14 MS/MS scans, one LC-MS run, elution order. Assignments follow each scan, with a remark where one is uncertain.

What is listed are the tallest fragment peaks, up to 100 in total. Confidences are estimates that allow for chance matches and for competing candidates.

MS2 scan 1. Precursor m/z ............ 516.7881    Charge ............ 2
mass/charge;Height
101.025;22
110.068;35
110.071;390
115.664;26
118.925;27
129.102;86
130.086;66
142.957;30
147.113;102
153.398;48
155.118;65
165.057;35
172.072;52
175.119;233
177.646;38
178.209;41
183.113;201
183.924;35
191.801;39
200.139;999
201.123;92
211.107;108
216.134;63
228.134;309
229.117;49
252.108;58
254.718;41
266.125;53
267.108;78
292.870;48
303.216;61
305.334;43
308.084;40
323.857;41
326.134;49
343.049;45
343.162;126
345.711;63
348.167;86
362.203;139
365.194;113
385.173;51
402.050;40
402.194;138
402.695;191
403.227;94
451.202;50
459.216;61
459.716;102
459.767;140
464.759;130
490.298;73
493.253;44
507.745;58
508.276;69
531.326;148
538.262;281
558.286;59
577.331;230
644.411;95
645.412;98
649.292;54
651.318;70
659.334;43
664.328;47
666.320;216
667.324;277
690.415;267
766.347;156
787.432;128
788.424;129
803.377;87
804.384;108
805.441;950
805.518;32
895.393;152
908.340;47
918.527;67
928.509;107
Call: NLDLSKNTK (0.99)
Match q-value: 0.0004
Source protein: Secretion system C-terminal sorting domain-containing protein (Fjoh_1188, A5FKP5)
Species: Flavobacterium johnsoniae
Fragment ions: y1 at 147.113; y3 at 362.203; y4 at 490.298; y5 at 577.331; y6 at 690.415; y6(2+) at 345.711; y7 at 805.441; y7(2+) at 403.227; y8 at 918.527; y8(2+) at 459.767; b2 at 228.134; b3 at 343.162; y1-H2O at 129.102; y1-NH3 at 130.086; y7-H2O at 787.432; b2-NH3 at 211.107; b3-NH3 at 326.134; a2 at 200.139; precursor-NH3(2+) at 508.276; int. LS-H2O at 183.113; int. LS at 201.123; int. SK at 216.134; int. LD at 229.117
Probably mixed in: LNHQFTDR [z=2] - y1 at 175.119; b3 at 365.194; b4 at 493.253; y4 at 538.262; y5 at 666.320; y6 at 803.377

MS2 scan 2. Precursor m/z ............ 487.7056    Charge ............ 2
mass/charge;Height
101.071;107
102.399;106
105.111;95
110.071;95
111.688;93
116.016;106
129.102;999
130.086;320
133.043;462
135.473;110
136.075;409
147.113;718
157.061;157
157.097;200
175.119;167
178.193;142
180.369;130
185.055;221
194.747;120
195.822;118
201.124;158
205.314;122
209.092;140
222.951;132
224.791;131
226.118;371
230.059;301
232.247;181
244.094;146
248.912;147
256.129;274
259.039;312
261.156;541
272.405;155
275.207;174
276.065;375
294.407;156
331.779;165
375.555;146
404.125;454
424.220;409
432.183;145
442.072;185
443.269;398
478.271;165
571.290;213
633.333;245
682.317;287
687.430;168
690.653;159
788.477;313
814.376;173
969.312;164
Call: C(+57.02)DQFYNK (0.99)
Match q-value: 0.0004
Source protein: dTDP-4-dehydrorhamnose 3,5-epimerase (Fjoh_0333, A5FN48)
Species: Flavobacterium johnsoniae
Fragment ions: y1 at 147.113; y2 at 261.156; y3 at 424.220; y4 at 571.290; y6 at 814.376; b2 at 276.065; b3 at 404.125; y1-H2O at 129.102; y1-NH3 at 130.086; y5-NH3 at 682.317; a1 at 133.043; immonium Q at 101.071; immonium Y at 136.075

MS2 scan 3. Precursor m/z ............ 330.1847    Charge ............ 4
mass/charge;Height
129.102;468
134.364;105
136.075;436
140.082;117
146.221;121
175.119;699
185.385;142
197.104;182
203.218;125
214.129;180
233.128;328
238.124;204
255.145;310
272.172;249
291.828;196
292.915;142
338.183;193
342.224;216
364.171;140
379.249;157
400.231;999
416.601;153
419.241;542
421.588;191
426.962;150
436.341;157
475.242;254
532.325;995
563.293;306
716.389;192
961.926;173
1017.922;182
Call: GRKPYGALHYR (0.99)
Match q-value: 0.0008
Source protein: VWFA domain-containing protein (Fjoh_2058, A5FI82)
Species: Flavobacterium johnsoniae
Fragment ions: y1 at 175.119; y2 at 338.183; y3 at 475.242; y3(2+) at 238.124; y6 at 716.389; b2 at 214.129; b3 at 342.224; b2-NH3 at 197.104; b10-H2O(2+) at 563.293; immonium Y at 136.075

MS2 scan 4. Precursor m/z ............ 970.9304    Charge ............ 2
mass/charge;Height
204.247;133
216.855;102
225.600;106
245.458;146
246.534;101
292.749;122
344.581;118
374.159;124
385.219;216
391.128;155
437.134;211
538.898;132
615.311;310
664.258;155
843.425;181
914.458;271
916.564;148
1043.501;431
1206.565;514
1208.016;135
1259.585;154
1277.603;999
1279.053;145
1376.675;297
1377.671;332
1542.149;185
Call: SSM(+15.99)DQVAYEALDTETHK (0.99)
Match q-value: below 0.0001
Source protein: Lipid/polyisoprenoid-binding YceI-like domain-containing protein (Fjoh_1781, A5FJ05)
Species: Flavobacterium johnsoniae
Fragment ions: y3 at 385.219; y5 at 615.311; y7 at 843.425; y8 at 914.458; y9 at 1043.501; y10 at 1206.565; y11 at 1277.603; y12 at 1376.675; b4 at 437.134; b6 at 664.258; y11-H2O at 1259.585; int. M(+15.99)DQ at 391.128; y12 M+1 at 1377.671

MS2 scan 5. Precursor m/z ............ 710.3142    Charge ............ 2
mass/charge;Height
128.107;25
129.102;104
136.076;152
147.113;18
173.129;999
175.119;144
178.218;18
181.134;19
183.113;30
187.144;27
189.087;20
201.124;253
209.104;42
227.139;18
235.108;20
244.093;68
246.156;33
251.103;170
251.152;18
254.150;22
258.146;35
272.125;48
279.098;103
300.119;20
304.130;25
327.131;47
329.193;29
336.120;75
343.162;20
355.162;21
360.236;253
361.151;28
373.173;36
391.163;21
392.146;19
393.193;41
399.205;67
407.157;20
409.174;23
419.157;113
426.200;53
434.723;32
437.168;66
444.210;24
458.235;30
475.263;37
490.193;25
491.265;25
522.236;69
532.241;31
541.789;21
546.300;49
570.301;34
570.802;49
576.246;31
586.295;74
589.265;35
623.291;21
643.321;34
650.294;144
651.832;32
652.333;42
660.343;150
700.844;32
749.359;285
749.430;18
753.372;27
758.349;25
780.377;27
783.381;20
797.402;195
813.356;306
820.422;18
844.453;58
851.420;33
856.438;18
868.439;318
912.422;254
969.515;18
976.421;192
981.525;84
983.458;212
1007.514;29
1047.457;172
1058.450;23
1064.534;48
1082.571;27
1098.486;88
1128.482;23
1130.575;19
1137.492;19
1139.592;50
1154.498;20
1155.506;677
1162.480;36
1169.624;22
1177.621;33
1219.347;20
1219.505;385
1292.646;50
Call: TVGDAYYQEM(+15.99)AR (0.99)
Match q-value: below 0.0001
Source protein: Uncharacterized protein (Fjoh_2061, A5FI85)
Species: Flavobacterium johnsoniae
Fragment ions: y1 at 175.119; y2 at 246.156; y3 at 393.193; y4 at 522.236; y5 at 650.294; y6 at 813.356; y7 at 976.421; y8 at 1047.457; y9 at 1162.480; y10 at 1219.505; b2 at 201.124; b3 at 258.146; b4 at 373.173; b5 at 444.210; y3-CH4SO at 329.193; y4-CH4SO at 458.235; y5-CH4SO at 586.295; y6-CH4SO at 749.359; y7-CH4SO at 912.422; y8-CH4SO at 983.458; y9-CH4SO at 1098.486; y10-CH4SO at 1155.506; b2-H2O at 183.113; b4-H2O at 355.162; b5-H2O at 426.200; b6-H2O at 589.265; a2 at 173.129; int. GDA at 244.093; int. VGD at 272.125; int. VGDA at 343.162; int. GDAY at 407.157; immonium Y at 136.076

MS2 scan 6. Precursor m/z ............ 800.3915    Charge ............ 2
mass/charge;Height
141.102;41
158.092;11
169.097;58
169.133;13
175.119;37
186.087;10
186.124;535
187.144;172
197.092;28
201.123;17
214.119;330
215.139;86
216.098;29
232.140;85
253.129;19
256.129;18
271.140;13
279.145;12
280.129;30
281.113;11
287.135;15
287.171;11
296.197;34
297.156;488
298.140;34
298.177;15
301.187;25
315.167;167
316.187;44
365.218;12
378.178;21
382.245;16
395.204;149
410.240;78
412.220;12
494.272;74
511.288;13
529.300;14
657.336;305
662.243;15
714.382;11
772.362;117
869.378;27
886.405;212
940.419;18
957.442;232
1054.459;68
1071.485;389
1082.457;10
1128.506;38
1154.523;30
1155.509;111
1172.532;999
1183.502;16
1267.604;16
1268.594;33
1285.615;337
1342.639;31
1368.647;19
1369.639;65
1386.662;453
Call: NVTITNANDYVYGR (0.99)
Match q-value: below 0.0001
Source protein: Candidate beta-1,3-glucanase Glycoside hydrolase family 16 (Fjoh_4177, A5FC91)
Species: Flavobacterium johnsoniae
Fragment ions: y1 at 175.119; y2 at 232.140; y3 at 395.204; y4 at 494.272; y5 at 657.336; y6 at 772.362; y7 at 886.405; y8 at 957.442; y9 at 1071.485; y10 at 1172.532; y11 at 1285.615; y12 at 1386.662; b2 at 214.119; b3 at 315.167; b5 at 529.300; b7 at 714.382; b12 at 1368.647; y1-NH3 at 158.092; y3-NH3 at 378.178; y7-NH3 at 869.378; y8-NH3 at 940.419; y9-NH3 at 1054.459; y10-H2O at 1154.523; y10-NH3 at 1155.509; y11-H2O at 1267.604; y11-NH3 at 1268.594; y12-NH3 at 1369.639; b2-NH3 at 197.092; b3-H2O at 297.156; b3-NH3 at 298.140; b4-H2O at 410.240; b5-H2O at 511.288; a2 at 186.124; a3 at 287.171; int. NA at 186.087; int. TI-CO at 187.144; int. VT at 201.123; int. TI at 215.139; int. TN at 216.098; int. TNA at 287.135; int. TIT-H2O at 298.177; int. TIT at 316.187

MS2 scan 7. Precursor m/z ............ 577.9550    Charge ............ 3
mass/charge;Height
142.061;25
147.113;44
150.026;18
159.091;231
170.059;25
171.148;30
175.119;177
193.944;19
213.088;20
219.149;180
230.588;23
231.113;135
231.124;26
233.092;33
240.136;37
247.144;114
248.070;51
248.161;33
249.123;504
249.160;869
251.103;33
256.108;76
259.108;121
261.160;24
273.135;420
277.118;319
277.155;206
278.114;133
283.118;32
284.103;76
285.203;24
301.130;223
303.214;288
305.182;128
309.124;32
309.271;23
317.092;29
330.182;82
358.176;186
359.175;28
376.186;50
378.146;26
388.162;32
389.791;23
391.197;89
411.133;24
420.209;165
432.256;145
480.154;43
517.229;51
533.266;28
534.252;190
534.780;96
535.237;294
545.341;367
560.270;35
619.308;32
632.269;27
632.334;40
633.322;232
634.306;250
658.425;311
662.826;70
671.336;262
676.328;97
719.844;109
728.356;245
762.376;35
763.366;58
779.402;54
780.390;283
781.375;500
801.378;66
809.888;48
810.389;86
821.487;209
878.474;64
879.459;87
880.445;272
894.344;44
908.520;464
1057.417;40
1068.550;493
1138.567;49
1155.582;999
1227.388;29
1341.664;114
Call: LYNWSC(+57.02)SYLLEKR (0.99)
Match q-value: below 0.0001
Source protein: Fibronectin, type III domain protein (Fjoh_2054, A5FI78)
Species: Flavobacterium johnsoniae
Fragment ions: y1 at 175.119; y2 at 303.214; y3 at 432.256; y4 at 545.341; y5 at 658.425; y6 at 821.487; y7 at 908.520; y8 at 1068.550; y8(2+) at 534.780; y9 at 1155.582; y10 at 1341.664; y10(2+) at 671.336; y11(2+) at 728.356; y12(2+) at 809.888; b2 at 277.155; b3 at 391.197; y2-H2O at 285.203; y10-NH3(2+) at 662.826; y11-NH3(2+) at 719.844; y12-NH3(2+) at 801.378; b7-NH3 at 894.344; b8-NH3 at 1057.417; a2 at 249.160; int. SY-H2O at 233.092; int. SC(+57.02) at 248.070; int. SY at 251.103; int. NW-CO at 273.135; int. YN at 278.114; int. NW at 301.130; int. NWS at 388.162; int. C(+57.02)SY at 411.133; immonium W at 159.091; y12(2+) M+1 at 810.389

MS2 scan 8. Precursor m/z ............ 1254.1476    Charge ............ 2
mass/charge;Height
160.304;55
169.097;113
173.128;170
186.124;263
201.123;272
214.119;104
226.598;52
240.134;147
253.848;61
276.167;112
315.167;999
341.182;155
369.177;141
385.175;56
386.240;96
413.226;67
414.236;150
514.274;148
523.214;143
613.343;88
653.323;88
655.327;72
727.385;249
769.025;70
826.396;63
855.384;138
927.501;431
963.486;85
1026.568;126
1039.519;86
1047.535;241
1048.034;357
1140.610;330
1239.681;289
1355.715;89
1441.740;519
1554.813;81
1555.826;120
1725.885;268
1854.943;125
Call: TVNVPAAEGNISDVNVSINVTHTR (0.99)
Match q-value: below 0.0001
Source protein: Proprotein convertase, P (Fjoh_0798, A5FLU4)
Species: Flavobacterium johnsoniae
Fragment ions: y2 at 276.167; y3 at 413.226; y4 at 514.274; y5 at 613.343; y6 at 727.385; y8 at 927.501; y9 at 1026.568; y10 at 1140.610; y11 at 1239.681; y13 at 1441.740; y14 at 1554.813; y16 at 1725.885; y17 at 1854.943; y18(2+) at 963.486; y20(2+) at 1047.535; b2 at 201.123; b3 at 315.167; b4 at 414.236; a2 at 173.128; a4 at 386.240; int. PA at 169.097; int. VN-CO at 186.124; int. VN at 214.119; int. PAA at 240.134; int. PAAE at 369.177; y20(2+) M+1 at 1048.034; y14 M+1 at 1555.826

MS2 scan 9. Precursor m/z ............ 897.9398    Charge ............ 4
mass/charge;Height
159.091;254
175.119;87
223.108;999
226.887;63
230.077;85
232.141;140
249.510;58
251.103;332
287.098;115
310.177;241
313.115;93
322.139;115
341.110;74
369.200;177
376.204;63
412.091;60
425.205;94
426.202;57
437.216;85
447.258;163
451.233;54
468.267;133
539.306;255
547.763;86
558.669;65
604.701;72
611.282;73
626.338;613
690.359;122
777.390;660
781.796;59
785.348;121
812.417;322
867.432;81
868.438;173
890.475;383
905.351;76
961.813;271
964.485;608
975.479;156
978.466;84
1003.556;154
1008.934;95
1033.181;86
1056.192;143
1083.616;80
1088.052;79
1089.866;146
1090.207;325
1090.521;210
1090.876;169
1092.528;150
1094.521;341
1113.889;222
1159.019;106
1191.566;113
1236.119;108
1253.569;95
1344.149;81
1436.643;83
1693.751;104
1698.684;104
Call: SYATAVDYDVRPTDRPGMSVISIPEKEWDYK (0.90)
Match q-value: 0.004
Source protein: YD repeat protein (Fjoh_0606, A5FMC0)
Species: Flavobacterium johnsoniae
Fragment ions: y2 at 310.177; y3 at 425.205; y4 at 611.282; y8 at 1094.521; y8(2+) at 547.763; y22(3+) at 868.438; y27(3+) at 1056.192; y28(3+) at 1089.866; b2 at 251.103; b3 at 322.139; b22(2+) at 1191.566; y6-NH3(2+) at 426.202; a2 at 223.108; int. PEKEWD at 785.348; immonium W at 159.091; y28(3+) M+1 at 1090.207

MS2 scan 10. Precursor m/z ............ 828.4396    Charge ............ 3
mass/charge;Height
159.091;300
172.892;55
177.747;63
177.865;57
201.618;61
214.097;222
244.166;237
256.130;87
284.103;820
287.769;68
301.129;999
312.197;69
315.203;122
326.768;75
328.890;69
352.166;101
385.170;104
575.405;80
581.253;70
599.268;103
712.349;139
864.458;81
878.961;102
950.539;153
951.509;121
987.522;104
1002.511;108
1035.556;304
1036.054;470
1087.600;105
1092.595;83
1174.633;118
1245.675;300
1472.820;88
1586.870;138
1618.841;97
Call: WNIPASEVDLIASHGQTVLHAPK (0.90)
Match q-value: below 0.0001
Source protein: Anhydro-N-acetylmuramic acid kinase (anmK, A5FI18)
Species: Flavobacterium johnsoniae
Fragment ions: y2 at 244.166; y3 at 315.203; y9 at 950.539; y10 at 1087.600; y11 at 1174.633; y12 at 1245.675; y15 at 1586.870; y18(2+) at 951.509; y20(2+) at 1035.556; b2 at 301.129; b2-NH3 at 284.103; int. PAS at 256.130; int. PASE at 385.170; int. PASEVD at 599.268; immonium W at 159.091; y20(2+) M+1 at 1036.054

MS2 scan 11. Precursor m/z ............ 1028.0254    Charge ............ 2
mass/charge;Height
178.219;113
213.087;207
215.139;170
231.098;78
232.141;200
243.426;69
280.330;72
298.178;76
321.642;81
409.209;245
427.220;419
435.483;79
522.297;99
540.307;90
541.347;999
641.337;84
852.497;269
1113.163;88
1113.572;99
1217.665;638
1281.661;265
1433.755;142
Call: ETITITDPANM(+15.99)PVDPVIGR (0.90)
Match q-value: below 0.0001
Source protein: Hypothetical lipoprotein (Fjoh_3289, A5FER2)
Species: Flavobacterium johnsoniae
Fragment ions: y2 at 232.141; y5 at 541.347; y8 at 852.497; y10 at 1113.572; y12 at 1281.661; y12(2+) at 641.337; b2 at 231.098; y12-CH4SO at 1217.665; b2-H2O at 213.087; b4-H2O at 427.220; b5-H2O at 540.307; int. TI at 215.139; int. PVDP at 409.209

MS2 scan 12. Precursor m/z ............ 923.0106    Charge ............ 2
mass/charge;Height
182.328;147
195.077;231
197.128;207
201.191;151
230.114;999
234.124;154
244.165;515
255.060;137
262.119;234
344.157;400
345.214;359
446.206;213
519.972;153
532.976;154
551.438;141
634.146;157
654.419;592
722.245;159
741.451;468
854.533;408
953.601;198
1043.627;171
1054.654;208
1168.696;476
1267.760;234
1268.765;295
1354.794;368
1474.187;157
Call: TQNFSVNTVLSPVITPK (0.99)
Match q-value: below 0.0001
Source protein: PKD domain containing protein (Fjoh_4750, A5FAL4)
Species: Flavobacterium johnsoniae
Fragment ions: y2 at 244.165; y3 at 345.214; y6 at 654.419; y7 at 741.451; y8 at 854.533; y9 at 953.601; y10 at 1054.654; y11 at 1168.696; y12 at 1267.760; y13 at 1354.794; b2 at 230.114; b3 at 344.157; int. PV at 197.128; int. NF-CO at 234.124; int. NF at 262.119; y12 M+1 at 1268.765

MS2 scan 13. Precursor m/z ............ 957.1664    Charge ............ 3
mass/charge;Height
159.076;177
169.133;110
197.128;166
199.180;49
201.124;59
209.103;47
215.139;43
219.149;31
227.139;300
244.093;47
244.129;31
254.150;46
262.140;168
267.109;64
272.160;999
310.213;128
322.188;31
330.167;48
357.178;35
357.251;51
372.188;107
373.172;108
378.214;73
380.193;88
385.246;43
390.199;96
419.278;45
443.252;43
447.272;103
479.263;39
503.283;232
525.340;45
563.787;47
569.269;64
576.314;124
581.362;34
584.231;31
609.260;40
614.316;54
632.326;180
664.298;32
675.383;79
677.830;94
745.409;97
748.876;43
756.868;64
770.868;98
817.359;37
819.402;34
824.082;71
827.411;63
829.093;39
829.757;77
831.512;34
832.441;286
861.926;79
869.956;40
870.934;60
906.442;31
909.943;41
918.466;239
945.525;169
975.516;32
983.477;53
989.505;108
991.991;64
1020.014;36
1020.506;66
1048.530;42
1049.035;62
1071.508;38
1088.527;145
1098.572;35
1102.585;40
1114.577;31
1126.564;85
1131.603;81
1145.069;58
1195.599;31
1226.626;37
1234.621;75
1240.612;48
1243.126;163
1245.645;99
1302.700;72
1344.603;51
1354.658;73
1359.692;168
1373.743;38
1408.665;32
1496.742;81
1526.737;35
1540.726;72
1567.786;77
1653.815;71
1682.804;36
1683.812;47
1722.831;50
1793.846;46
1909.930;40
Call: SALLPVLHEVQDAHNNWLSIELQDK (0.99)
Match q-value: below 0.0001
Source protein: NADH dehydrogenase subunit E (nuoE, A5FKI6)
Species: Flavobacterium johnsoniae
Fragment ions: y2 at 262.140; y3 at 390.199; y4 at 503.283; y5 at 632.326; y6 at 745.409; y7 at 832.441; y8 at 945.525; y9 at 1131.603; y10 at 1245.645; y11 at 1359.692; y12 at 1496.742; y12(2+) at 748.876; y13 at 1567.786; y14 at 1682.804; y16 at 1909.930; y18(2+) at 1088.527; y19(2+) at 1145.069; y21(2+) at 1243.126; b2 at 159.076; b3 at 272.160; b4 at 385.246; b6 at 581.362; b8 at 831.512; b12 at 1302.700; b13 at 1373.743; b16(2+) at 869.956; y2-H2O at 244.129; y3-H2O at 372.188; y3-NH3 at 373.172; y5-H2O at 614.316; y9-NH3 at 1114.577; y15-NH3 at 1793.846; y21-NH3(2+) at 1234.621; b3-H2O at 254.150; a4 at 357.251; int. PV-CO at 169.133; int. PV at 197.128; int. LS at 201.124; int. AH at 209.103; int. QD at 244.093; int. HE at 267.109; int. LPV at 310.213; int. SIE at 330.167; int. EVQ at 357.178; int. LHE at 380.193; int. LSIE at 443.252; int. PVLH at 447.272; int. VLHE at 479.263; int. PVLHE at 576.314; int. PVLHEV at 675.383; y14 M+1 at 1683.812

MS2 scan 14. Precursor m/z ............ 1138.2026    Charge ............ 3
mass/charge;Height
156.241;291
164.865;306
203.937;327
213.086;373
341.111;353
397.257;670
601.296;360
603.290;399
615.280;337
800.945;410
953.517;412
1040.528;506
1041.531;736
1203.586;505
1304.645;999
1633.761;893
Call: YTNFNNNPDLTC(+57.02)ILVDDVTYSNANWAHLK (0.60); something unlisted (0.40)
Fragment ions: y3 at 397.257; y9 at 1040.528; y10 at 1203.586; y11 at 1304.645; y14 at 1633.761; int. PD at 213.086

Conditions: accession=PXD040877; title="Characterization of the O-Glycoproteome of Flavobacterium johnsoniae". This one is from Flavobacterium johnsoniae UW101. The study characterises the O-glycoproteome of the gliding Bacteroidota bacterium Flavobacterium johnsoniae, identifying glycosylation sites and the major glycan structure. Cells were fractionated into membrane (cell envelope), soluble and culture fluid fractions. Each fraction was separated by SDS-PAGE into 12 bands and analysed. Sample details: strain: UW101; extract: SDS-PAGE gel bands, trypsin digest. The proteins had been digested by trypsin. Which instrument? Orbitrap Fusion Lumos.